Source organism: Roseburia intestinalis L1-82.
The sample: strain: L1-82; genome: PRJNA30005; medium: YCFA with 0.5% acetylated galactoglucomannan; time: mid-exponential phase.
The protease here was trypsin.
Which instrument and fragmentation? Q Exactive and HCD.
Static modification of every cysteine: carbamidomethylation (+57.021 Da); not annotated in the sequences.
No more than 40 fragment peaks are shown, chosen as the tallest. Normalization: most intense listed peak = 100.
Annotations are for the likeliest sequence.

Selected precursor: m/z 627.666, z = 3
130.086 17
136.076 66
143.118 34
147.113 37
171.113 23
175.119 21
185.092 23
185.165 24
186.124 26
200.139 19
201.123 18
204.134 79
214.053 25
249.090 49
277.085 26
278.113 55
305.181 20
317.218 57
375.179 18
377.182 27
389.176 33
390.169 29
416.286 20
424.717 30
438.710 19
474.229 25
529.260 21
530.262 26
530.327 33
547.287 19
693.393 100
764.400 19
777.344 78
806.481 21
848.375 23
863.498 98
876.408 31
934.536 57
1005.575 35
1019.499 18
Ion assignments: 147.113 is y1 | 204.134 is y2 | 317.218 is y3 | 416.286 is y4 | 530.327 is y5 | 693.393 is y6 | 806.481 is y7 | 863.498 is y8 | 934.536 is y9 | 1005.575 is y10 | 249.090 is b2 | 777.344 is b7 | 389.176 is b7^2 | 876.408 is b8 | 438.710 is b8^2 | 474.229 is b9^2 | 130.086 is y1-NH3 | 186.124 is y2-H2O | 185.092 is b2-CH4SO | 143.118 is internal-AV-CO | 171.113 is internal-AV | 200.139 is internal-AK | 278.113 is internal-YN | 377.182 is internal-YNV | 136.076 is immonium Y
Proposed sequence: TM[+15.9949]AKEEAVAAGLYNVIGK
ID confidence: near certain, 99%
Next best: -
Modifications: oxidation on M2; Monoisotopic mass: 1879.9713 Da; Intensity explained: 76%; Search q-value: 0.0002; Source protein: Phosphoglucomutase (pgcA_1, C7G6G9); Location: 187-204; Species: Roseburia intestinalis; Residues whose order the peaks leave open: T1-M2, A3-A7